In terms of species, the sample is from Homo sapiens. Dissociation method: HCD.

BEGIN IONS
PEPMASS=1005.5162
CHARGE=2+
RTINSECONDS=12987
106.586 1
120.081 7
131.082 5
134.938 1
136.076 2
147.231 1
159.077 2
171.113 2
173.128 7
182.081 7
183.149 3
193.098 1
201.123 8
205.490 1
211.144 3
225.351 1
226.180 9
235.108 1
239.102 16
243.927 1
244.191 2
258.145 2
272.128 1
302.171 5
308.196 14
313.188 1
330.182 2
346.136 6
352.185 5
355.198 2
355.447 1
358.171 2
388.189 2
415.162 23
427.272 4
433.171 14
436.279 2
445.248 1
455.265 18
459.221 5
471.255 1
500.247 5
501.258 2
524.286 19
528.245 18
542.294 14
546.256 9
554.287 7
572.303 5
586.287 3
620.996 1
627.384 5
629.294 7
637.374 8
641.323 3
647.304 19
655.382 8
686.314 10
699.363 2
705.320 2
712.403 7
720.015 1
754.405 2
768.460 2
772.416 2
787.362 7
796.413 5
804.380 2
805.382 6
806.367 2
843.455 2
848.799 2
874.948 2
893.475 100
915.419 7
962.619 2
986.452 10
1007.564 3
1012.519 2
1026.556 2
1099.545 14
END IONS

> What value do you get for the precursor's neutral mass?
2009.018 Da = 2 × (m/z − 1.00728).

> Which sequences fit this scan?
(pyro)-QYASLTGTQALPPLFSLGY, 99%

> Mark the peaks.
Imm-F (120.081), int(AS-CO) (131.082), Imm-Y (136.076), int(AS) (159.077), int(LG) (171.113), int(SL-CO) (173.128), y1 (182.081), int(LP-CO) (183.149), int(SL) (201.123), int(LP) (211.144), int(YA) (235.108), y2 (239.102), int(SLG) (258.145), int(SLT) (302.171), int(LPP) (308.196), int(QAL) (313.188), b3 (346.136), y3 (352.185), int(GTQA) (358.171), b4-H2O (415.162), b4 (433.171), int(PPLF) (455.265), b5-H2O (528.245), int(PPLFS) (542.294), b5 (546.256), y5 (586.287), b6-H2O (629.294), b6 (647.304), int(PPLFSL) (655.382), b7-H2O (686.314), y6 (699.363), b8-H2O (787.362), y7 (796.413), b8 (805.382), y8 (893.475), b9-H2O (915.419), b10-H2O (986.452), b11-H2O (1099.545)